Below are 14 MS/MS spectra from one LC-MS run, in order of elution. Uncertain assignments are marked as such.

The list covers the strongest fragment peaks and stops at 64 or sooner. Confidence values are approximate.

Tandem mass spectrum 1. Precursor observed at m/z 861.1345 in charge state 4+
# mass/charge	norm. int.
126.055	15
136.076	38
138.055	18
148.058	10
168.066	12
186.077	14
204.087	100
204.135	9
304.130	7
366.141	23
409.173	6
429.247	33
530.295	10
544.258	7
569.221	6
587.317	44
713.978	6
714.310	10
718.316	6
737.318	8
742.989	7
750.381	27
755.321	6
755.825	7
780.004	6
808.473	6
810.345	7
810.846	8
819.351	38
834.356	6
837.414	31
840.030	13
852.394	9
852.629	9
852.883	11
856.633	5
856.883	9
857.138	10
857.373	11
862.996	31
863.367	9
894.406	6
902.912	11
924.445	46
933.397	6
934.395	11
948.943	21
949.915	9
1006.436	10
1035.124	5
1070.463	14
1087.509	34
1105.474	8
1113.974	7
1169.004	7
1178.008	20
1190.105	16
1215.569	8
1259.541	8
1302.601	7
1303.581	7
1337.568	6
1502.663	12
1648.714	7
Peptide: ASYSSGYQSHQGQQQPYNQSQYSSYGTPQGK [90%]
What each peak is: Y immonium at 136.076, y2 at 204.135, b3-H2O at 304.130, b4 at 409.173, y4 at 429.247, y5 at 530.295, y10++ at 544.258, y6 at 587.317, internal PYNQSQ at 718.316, y7 at 750.381, b14++ at 755.321, b14++ isotope at 755.825, b15-H2O++ at 810.345, b15-NH3++ at 810.846, b15++ at 819.351, y8 at 837.414, parent-H2O++++ at 856.633, parent-NH3++++ at 856.883, parent-NH3++++ isotope at 857.138, y16-NH3++ at 894.406, y16++ at 902.912, y9 at 924.445, b18++ at 1006.436, b19++ at 1070.463, y10 at 1087.509, b20-NH3++ at 1105.474, b20++ at 1113.974, b21-H2O++ at 1169.004, b21++ at 1178.008, y11 at 1215.569, b22++ at 1259.541, y12 at 1302.601, b24-H2O++ at 1337.568

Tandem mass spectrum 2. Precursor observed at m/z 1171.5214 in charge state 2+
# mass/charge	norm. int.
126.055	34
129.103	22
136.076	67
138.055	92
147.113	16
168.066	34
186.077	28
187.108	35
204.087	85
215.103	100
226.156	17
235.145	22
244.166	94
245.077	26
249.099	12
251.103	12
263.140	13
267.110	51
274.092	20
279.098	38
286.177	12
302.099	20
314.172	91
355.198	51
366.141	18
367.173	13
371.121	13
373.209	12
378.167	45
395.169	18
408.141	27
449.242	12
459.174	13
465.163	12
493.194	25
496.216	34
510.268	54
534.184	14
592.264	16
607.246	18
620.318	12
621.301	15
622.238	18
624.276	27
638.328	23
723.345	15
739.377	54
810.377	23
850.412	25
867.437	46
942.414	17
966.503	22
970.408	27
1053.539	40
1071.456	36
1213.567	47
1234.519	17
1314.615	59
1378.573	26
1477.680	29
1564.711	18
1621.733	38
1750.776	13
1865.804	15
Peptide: VDVYDEGSYTC(cam)SVQTQHEPK [99%]
What each peak is: y1-H2O at 129.103, Y immonium at 136.076, y1 at 147.113, a2 at 187.108, b2 at 215.103, y2-H2O at 226.156, internal VY-CO at 235.145, y2 at 244.166, internal DE at 245.077, internal HE-H2O at 249.099, internal SY at 251.103, internal VY at 263.140, internal HE at 267.110, internal YD at 279.098, a3 at 286.177, internal DEG at 302.099, b3 at 314.172, y3-H2O at 355.198, internal TQH at 367.173, y3 at 373.209, internal DVY at 378.167, internal QHE at 395.169, internal YDE at 408.141, internal YDEG at 465.163, internal DVYD at 493.194, internal TQHE at 496.216, y4 at 510.268, b5 at 592.264, y5-H2O at 620.318, y5-NH3 at 621.301, y5 at 638.328, y6 at 739.377, y7-NH3 at 850.412, y7 at 867.437, y8 at 966.503, y9 at 1053.539, y10 at 1213.567, y11 at 1314.615, y12 at 1477.680, y13 at 1564.711, y14 at 1621.733, y15 at 1750.776, y16 at 1865.804

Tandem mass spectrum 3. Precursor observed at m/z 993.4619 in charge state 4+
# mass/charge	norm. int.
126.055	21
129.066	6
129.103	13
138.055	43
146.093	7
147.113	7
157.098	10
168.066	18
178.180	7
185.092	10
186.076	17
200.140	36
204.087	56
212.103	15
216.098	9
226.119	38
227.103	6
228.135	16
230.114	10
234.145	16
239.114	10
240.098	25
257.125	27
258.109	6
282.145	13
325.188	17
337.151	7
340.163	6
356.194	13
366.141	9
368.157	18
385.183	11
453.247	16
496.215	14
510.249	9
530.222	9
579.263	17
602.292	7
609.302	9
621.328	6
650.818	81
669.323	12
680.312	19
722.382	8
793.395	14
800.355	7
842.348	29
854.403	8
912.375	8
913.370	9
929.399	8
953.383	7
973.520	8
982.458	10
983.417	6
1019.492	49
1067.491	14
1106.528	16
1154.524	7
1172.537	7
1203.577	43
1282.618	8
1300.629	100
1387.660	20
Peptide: NIQQDNSEAGTQPQVQTDGQQTSQSPPSPELTSEESK [90%]
What each peak is: internal AG at 129.066, y1-H2O at 129.103, y1 at 147.113, internal SP-CO at 157.098, internal SP at 185.092, a2 at 200.140, internal TQ-H2O at 212.103, internal SQ at 216.098, internal QP at 226.119, internal PE at 227.103, b2 at 228.135, internal TQ at 230.114, y2 at 234.145, internal EAG-H2O at 240.098, internal QQ at 257.125, internal EAG at 258.109, internal SPP at 282.145, internal PQV at 325.188, b3 at 356.194, internal QPQV at 453.247, y9++ at 510.249, y5 at 579.263, y11++ at 602.292, internal PPSPEL at 621.328, y12++ at 650.818, internal PQVQTD at 669.323, y6 at 680.312, y7 at 793.395, b7 at 800.355, b8-NH3 at 912.375, b8-NH3 isotope at 913.370, b8 at 929.399, b9-NH3 at 983.417, y9 at 1019.492, y10 at 1106.528, y22-NH3++ at 1172.537, y11 at 1203.577, y12-H2O at 1282.618, y12 at 1300.629, y13 at 1387.660

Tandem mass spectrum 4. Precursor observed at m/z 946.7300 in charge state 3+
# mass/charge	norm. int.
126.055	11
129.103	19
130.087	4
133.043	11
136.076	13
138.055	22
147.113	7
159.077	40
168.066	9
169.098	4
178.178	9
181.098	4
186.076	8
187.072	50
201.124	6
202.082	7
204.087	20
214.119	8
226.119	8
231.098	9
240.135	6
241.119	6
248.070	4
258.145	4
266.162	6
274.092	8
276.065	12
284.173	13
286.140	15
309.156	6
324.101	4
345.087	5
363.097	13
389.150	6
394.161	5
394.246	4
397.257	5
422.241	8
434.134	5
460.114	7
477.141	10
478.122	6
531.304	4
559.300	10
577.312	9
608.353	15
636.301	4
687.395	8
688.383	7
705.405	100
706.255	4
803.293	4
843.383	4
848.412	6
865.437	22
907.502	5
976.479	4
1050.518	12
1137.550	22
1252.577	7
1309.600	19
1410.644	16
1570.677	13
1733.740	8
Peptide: DAVNSC(cam)DITEYC(cam)TGDSGQC(cam)PPNLHK [90%]
What each peak is: y1-H2O at 129.103, y1-NH3 at 130.087, C(cam) immonium at 133.043, Y immonium at 136.076, y1 at 147.113, a2 at 159.077, b2 at 187.072, internal NS at 202.082, internal VN at 214.119, internal TE at 231.098, internal SC(cam) at 248.070, a3 at 258.145, y2-H2O at 266.162, internal C(cam)D at 276.065, y2 at 284.173, b3 at 286.140, internal PPN at 309.156, internal YC(cam) at 324.101, internal SC(cam)D-H2O at 345.087, internal SC(cam)D at 363.097, internal C(cam)DI at 389.150, internal TEY at 394.161, y3 at 397.257, internal PPNL at 422.241, internal C(cam)TGD at 434.134, internal NSC(cam)D at 477.141, internal PPNLH at 559.300, y5 at 608.353, y6-NH3 at 688.383, y6 at 705.405, y7-NH3 at 848.412, y7 at 865.437, y9 at 1050.518, y10 at 1137.550, y11 at 1252.577, y12 at 1309.600, y13 at 1410.644, y14 at 1570.677, y15 at 1733.740

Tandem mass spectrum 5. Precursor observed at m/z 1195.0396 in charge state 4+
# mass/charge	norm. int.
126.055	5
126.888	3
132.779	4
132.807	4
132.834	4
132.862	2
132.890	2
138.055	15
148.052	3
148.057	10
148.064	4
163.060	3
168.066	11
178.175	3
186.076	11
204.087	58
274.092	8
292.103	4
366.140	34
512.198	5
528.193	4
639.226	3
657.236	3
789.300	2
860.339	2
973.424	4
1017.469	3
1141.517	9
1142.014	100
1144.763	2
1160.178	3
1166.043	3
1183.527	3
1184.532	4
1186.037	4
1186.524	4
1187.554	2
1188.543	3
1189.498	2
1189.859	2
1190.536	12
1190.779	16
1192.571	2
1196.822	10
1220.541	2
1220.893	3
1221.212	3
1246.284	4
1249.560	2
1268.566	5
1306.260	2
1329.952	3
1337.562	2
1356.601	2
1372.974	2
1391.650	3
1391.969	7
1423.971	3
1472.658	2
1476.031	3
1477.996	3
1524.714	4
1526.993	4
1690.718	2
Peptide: MYNDPKTSLEFYIDIHAHSTMMNGFMYGNIFEDEERFQR [60%]
What each peak is: y18++ at 1142.014, parent-H2O++++ at 1190.536, parent-NH3++++ at 1190.779, b25++ at 1472.658

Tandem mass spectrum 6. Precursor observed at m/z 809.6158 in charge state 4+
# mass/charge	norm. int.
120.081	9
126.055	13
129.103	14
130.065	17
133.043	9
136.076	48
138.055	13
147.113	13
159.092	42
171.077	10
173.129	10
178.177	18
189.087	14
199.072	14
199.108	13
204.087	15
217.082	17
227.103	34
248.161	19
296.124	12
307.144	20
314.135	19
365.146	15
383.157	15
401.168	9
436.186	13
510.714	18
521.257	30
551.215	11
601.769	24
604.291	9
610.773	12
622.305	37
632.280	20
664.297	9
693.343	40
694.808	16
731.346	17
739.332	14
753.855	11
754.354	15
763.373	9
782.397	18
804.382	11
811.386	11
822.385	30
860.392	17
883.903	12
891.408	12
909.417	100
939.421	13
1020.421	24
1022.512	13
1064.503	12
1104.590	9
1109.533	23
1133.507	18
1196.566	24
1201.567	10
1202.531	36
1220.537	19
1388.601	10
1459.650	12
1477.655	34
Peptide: QHEHVVEC(cam)ISWAPESSYSSISEATGSETK [90%]
What each peak is: y1-H2O at 129.103, C(cam) immonium at 133.043, Y immonium at 136.076, y1 at 147.113, W immonium at 159.092, internal ES-CO at 189.087, internal ES-H2O at 199.072, internal PE-CO at 199.108, internal ES at 217.082, internal PE at 227.103, y2 at 248.161, internal PES-H2O at 296.124, b5-H2O++ at 307.144, internal PES at 314.135, internal PESS at 401.168, y5 at 521.257, b10-NH3++ at 601.769, y6-H2O at 604.291, y6 at 622.305, y7 at 693.343, b11-NH3++ at 694.808, y8-H2O at 804.382, y8 at 822.385, y9-H2O at 891.408, y9 at 909.417, y11 at 1109.533, y12 at 1196.566, b10-NH3 at 1202.531, b11-NH3 at 1388.601, b12-NH3 at 1459.650

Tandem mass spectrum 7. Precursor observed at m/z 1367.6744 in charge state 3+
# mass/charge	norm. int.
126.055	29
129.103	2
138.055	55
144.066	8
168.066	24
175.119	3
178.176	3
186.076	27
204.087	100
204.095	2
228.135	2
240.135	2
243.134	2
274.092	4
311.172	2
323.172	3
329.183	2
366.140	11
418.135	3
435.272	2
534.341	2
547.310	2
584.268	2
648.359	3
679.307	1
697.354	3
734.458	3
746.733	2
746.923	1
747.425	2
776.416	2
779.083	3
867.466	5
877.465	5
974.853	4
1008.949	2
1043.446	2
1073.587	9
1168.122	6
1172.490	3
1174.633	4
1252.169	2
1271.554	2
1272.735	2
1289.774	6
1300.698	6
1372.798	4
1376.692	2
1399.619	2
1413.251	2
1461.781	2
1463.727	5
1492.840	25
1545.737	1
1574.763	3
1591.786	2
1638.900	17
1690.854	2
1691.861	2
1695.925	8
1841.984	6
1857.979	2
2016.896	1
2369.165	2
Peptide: ALGSLEGSPSLPDQDKADC(cam)IEVQVQSSDTPVTQTTEAVK [90%]
What each peak is: y1-H2O at 129.103, b4-H2O at 311.172, b4 at 329.183, y5 at 547.310, y6 at 648.359, b8-H2O at 697.354, y7 at 776.416, y8 at 877.465, y10 at 1073.587, y11 at 1174.633, y13 at 1376.692, y14 at 1463.727, y15-NH3 at 1574.763, y15 at 1591.786, y16 at 1690.854, y16 isotope at 1691.861

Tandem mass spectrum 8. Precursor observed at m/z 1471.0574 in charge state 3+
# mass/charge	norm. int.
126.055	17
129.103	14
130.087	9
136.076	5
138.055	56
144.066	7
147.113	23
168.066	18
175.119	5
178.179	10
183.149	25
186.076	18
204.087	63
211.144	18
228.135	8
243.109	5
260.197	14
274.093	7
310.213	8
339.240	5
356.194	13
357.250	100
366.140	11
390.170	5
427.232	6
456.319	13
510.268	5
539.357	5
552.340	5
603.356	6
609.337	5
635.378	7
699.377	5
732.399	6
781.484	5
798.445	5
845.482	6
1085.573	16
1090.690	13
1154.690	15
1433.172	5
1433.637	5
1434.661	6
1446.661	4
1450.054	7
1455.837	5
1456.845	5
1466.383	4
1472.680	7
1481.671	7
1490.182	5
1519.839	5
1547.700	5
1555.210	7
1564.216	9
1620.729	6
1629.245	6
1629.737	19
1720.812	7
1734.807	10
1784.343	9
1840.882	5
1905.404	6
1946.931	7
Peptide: LNQATVTSNRPGLFYGQC(cam)SEIC(cam)GSNHSFMPIVLEM(ox)VPLK [90%]
What each peak is: y1-H2O at 129.103, y1-NH3 at 130.087, Y immonium at 136.076, y1 at 147.113, b2 at 228.135, y2 at 260.197, internal PIV at 310.213, y3-H2O at 339.240, b3 at 356.194, y3 at 357.250, internal LEM(ox) at 390.170, b4 at 427.232, y4 at 456.319, b5-H2O at 510.268, y5-CH4SO at 539.357, internal PIVLE at 552.340, y5 at 603.356, b6-H2O at 609.337, internal PIVLEM(ox) at 699.377, y6 at 732.399, y7-CH4SO at 781.484, y7 at 845.482, b10 at 1085.573, y10-CH4SO at 1090.690, y10 at 1154.690, b26++ at 1446.661, y13-CH4SO at 1455.837, y13-CH4SO isotope at 1456.845, b27-NH3++ at 1481.671, b27++ at 1490.182, y13 at 1519.839, b28-NH3++ at 1555.210, b29-NH3++ at 1620.729, b29++ at 1629.245, b29++ isotope at 1629.737

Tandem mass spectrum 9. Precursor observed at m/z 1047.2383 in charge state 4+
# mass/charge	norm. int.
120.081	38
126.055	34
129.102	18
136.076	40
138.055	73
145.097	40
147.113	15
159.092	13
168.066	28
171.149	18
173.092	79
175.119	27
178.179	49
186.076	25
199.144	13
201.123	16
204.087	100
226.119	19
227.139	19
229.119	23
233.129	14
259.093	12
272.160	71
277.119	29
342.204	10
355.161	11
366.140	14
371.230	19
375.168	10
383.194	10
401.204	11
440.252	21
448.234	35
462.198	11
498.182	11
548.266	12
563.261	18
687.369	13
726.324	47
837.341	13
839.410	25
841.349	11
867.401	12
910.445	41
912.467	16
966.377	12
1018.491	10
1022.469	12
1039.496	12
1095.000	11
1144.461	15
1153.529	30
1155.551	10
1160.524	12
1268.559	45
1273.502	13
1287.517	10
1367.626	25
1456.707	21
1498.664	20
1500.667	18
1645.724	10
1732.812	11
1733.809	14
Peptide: KVDGSLSPQWGTAEPTLQIPSVSFEDEGTYEC(cam)EAENSK [60%]
What each peak is: F immonium at 120.081, y1-H2O at 129.102, Y immonium at 136.076, y1 at 147.113, W immonium at 159.092, b4-NH3 at 383.194, b9-NH3++ at 448.234, y5 at 548.266, b7 at 687.369, y7 at 837.341, y8 at 966.377, y11 at 1287.517, b14 at 1456.707

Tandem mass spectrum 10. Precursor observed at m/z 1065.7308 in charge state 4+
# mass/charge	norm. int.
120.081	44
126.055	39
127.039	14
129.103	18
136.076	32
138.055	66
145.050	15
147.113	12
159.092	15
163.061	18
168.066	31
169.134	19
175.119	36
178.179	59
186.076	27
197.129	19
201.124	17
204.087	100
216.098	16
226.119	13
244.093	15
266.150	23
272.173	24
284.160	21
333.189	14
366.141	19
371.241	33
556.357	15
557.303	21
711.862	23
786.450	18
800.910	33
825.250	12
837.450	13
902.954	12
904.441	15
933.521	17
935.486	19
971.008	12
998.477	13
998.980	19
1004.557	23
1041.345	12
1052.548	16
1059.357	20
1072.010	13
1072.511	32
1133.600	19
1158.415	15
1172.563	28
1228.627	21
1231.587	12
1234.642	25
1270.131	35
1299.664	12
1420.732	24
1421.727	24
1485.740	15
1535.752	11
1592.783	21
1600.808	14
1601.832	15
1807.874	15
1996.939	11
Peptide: SC(cam)GSSC(cam)ADSFVSSSSSQPVSIFSTSQGDWTEAFTEGKPVR [90%]
What each peak is: F immonium at 120.081, W immonium at 159.092, y1 at 175.119, internal PVS-H2O at 266.150, internal PVS at 284.160, y3 at 371.241, y5 at 556.357, y7 at 786.450, b8 at 825.250, y16++ at 904.441, y8 at 933.521, y18++ at 998.477, y18++ isotope at 998.980, y9 at 1004.557, b10-H2O at 1041.345, b10 at 1059.357, y19++ at 1072.010, y19++ isotope at 1072.511, y10 at 1133.600, b11 at 1158.415, y11 at 1234.642, y23++ at 1270.131, y12 at 1420.732, y12 isotope at 1421.727, y13 at 1535.752, y14 at 1592.783, y16 at 1807.874

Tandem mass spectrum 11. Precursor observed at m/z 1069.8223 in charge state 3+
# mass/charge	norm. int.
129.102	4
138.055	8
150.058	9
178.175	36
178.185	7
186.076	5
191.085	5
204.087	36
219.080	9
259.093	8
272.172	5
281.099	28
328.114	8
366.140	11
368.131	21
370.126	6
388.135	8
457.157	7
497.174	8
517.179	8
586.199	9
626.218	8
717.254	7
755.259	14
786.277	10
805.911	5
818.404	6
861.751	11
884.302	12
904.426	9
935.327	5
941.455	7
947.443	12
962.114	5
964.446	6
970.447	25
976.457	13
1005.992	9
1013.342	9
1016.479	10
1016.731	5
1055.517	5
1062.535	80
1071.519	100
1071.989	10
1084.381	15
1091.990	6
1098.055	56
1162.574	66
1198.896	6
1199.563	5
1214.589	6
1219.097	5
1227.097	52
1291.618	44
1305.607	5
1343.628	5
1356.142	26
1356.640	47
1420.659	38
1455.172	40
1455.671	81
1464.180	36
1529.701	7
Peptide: KYGGITSFENTAIEVDREIAEEEEESMM [90%]
What each peak is: y1 at 150.058, internal SM-CO at 191.085, internal SM at 219.080, internal EE at 259.093, y2 at 281.099, y3 at 368.131, internal EEE-H2O at 370.126, internal EEE at 388.135, y4 at 497.174, internal EEEE at 517.179, y5 at 626.218, y6 at 755.259, b15++ at 805.911, y7 at 884.302, b18++ at 1005.992, y8 at 1013.342, b19++ at 1062.535, y9 at 1084.381, b20++ at 1098.055, b21++ at 1162.574, b22++ at 1227.097, b23++ at 1291.618, b24++ at 1356.142, b24++ isotope at 1356.640, b25++ at 1420.659, b26-H2O++ at 1455.172, b26-NH3++ at 1455.671, b26++ at 1464.180, b27++ at 1529.701

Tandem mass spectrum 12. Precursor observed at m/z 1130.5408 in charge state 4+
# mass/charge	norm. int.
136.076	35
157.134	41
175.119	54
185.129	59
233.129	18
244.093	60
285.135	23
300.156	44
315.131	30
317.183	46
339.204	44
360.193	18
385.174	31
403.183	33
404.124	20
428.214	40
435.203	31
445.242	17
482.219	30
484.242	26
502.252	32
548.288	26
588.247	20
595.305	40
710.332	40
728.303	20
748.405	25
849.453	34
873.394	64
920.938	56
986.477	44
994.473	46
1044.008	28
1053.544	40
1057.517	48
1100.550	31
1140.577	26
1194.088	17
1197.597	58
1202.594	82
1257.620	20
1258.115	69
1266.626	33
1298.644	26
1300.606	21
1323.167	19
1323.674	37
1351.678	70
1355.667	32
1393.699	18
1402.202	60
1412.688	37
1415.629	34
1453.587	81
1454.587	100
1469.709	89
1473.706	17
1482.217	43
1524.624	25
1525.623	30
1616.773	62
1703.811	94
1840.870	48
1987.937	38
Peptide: ANEFAEYVGKLGVGNDSHVVVYDGSDQGLFSAPRVWWM(ox)FR [60%]
What each peak is: Y immonium at 136.076, y1 at 175.119, b3 at 315.131, b19++ at 994.473, b20++ at 1044.008, y21-H2O++ at 1257.620, y21-NH3++ at 1258.115, y21++ at 1266.626, y10 at 1351.678, b33-NH3++ at 1703.811, b19 at 1987.937
Apparently also in the isolation window: LADQC(cam)TGLQGFLVFHSFGGGTGSGFTSLLMER, 3+, precursor 1130.88. Ions: b2 at 185.129, b3 at 300.156, b4 at 428.214, y3 at 435.203, y4 at 548.288, b5 at 588.247, y6 at 748.405, y7 at 849.453, y9 at 1053.544, y10 at 1140.577, y11 at 1197.597, y12 at 1298.644, y13 at 1355.667, y14 at 1412.688, y15 at 1469.709, y16 at 1616.773, y18 at 1840.870

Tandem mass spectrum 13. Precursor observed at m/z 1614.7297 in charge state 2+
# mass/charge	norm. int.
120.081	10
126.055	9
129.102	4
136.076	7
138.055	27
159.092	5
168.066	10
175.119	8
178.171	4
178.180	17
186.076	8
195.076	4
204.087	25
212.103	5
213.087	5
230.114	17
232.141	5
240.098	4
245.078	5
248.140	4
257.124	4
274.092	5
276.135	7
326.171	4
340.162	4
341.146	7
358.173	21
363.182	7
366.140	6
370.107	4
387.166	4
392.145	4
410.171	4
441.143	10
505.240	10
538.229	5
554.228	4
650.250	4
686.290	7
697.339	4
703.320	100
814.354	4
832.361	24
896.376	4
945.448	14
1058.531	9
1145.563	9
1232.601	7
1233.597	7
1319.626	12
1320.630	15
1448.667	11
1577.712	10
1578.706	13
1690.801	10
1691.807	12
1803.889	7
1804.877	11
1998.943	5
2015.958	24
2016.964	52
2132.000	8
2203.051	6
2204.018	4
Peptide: TQQFFDEMADPDLLEESSSLLEPNEMGR [99%]
What each peak is: F immonium at 120.081, y1 at 175.119, b2-H2O at 212.103, b2-NH3 at 213.087, b2 at 230.114, y2 at 232.141, internal DE at 245.078, internal QF-CO at 248.140, internal QQ at 257.124, internal QF at 276.135, internal PDL at 326.171, b3-H2O at 340.162, b3-NH3 at 341.146, b3 at 358.173, y3 at 363.182, internal FDE at 392.145, internal FFD at 410.171, b4 at 505.240, internal QFFD at 538.229, y6-NH3 at 686.290, internal PDLLEE at 697.339, y6 at 703.320, y7-H2O at 814.354, y7 at 832.361, b7 at 896.376, y8 at 945.448, y9 at 1058.531, y10 at 1145.563, y11 at 1232.601, y11 isotope at 1233.597, y12 at 1319.626, y12 isotope at 1320.630, y13 at 1448.667, y14 at 1577.712, y14 isotope at 1578.706, y15 at 1690.801, y15 isotope at 1691.807, y16 at 1803.889, y18-NH3 at 1998.943, y18 at 2015.958, y18 isotope at 2016.964

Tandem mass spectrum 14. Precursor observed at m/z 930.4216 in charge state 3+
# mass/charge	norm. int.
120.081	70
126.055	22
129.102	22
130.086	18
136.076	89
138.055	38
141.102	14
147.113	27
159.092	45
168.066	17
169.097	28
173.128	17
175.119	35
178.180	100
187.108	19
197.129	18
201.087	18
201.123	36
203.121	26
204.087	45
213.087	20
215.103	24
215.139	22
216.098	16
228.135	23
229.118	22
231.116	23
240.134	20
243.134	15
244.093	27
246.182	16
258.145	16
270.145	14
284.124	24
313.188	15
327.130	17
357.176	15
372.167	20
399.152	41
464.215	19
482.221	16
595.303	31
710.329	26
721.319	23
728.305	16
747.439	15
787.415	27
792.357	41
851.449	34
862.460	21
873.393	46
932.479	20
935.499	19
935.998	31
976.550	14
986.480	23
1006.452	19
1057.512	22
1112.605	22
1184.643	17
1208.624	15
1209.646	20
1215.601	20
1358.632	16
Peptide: YSNVVFLEVDVDDC(cam)QDVAADC(cam)EVK [90%]
What each peak is: F immonium at 120.081, y1-H2O at 129.102, y1-NH3 at 130.086, Y immonium at 136.076, y1 at 147.113, y2 at 246.182, b4 at 464.215, y6 at 721.319, y7 at 792.357, y9 at 1006.452
Apparently also in the isolation window: GSITSVQAIYVPADDLTDPAPATTFAHLDATTVLSR, 4+, precursor 929.48. Ions: y1 at 175.119, b3 at 258.145, y7 at 747.439, y8 at 862.460, y10 at 1112.605

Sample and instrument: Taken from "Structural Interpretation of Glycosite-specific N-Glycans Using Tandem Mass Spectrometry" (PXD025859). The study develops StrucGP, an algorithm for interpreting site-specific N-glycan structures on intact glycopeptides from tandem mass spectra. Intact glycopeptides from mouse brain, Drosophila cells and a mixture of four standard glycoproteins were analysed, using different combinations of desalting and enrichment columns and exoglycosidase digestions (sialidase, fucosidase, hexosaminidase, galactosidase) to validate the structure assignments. Sample details: organism: Mus musculus; material: brain; treatment: untreated; extract: MAX glycopeptide enrichment. Proteins were digested with trypsin. Spectra were recorded on Orbitrap Fusion Lumos using HCD fragmentation.